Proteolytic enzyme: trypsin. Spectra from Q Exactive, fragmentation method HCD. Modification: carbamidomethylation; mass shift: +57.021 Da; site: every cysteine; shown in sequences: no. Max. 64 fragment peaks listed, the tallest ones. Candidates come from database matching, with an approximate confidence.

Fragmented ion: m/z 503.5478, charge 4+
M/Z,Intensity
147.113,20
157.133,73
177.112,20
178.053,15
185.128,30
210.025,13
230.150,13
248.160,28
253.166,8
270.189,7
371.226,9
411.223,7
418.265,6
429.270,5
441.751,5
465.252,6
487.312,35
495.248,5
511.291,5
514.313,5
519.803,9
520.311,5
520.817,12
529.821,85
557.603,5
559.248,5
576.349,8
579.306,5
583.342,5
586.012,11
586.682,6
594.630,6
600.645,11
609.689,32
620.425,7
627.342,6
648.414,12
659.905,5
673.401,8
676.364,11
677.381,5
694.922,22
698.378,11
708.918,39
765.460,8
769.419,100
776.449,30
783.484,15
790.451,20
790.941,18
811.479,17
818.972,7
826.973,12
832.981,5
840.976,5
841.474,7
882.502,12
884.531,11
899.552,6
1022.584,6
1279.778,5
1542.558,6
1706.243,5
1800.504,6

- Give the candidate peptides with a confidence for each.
  1. ALAALRLEDLRIPPAYTK (99%)

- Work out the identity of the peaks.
  147.113: y1
157.133: a2
185.128: b2
230.150: y2-18
248.160: y2
411.223: y3
520.817: y9-18^2+
529.821: y9^2+
579.306: y5
586.012: y15^3+
609.689: y16^3+
676.364: y6
765.460: b14^2+
882.502: b16^2+